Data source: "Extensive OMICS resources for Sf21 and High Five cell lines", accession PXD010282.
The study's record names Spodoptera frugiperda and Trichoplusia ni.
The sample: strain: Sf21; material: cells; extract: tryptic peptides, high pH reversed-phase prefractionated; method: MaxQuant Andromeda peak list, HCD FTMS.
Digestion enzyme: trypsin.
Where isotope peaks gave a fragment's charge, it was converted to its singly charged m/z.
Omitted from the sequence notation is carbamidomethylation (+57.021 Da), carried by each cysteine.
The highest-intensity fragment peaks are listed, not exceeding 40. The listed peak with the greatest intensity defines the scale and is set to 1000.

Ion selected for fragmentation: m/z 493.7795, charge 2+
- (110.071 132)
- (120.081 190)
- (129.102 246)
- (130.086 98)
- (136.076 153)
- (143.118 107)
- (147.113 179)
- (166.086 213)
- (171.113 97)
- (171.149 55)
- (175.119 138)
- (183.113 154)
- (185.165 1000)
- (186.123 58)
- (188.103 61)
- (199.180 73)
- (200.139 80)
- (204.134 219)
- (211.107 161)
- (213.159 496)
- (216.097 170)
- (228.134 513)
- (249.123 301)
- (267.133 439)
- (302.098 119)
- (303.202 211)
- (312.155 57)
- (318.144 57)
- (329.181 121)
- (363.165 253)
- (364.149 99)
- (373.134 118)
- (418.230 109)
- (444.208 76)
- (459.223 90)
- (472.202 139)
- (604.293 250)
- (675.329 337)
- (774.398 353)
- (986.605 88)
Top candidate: LVVAGEDVGK (very high)
PTMs: none; Elemental formula: C43H75N11O15; Calculated monoisotopic mass: 985.5444 Da; Error: +0.0 ppm; From protein: Intermembrane lipid transfer protein VPS13B isoform X1 (LOC118268317, A0A9R0F2I5); Observed mass: 985.544 Da; Order taken from the database: L1-V2, G5-E6
Identified fragments:
147.11 y(1)
204.13 y(2)
303.20 y(3)
418.23 y(4)
604.29 y(6)
675.33 y(7)
774.40 y(8)
213.16 b(2)
129.10 y(1)-18
130.09 y(1)-17
186.12 y(2)-18
185.17 a(2)
143.12 internal VA-28
171.11 internal VA
228.13 internal VAG
302.10 internal GED
373.13 internal AGED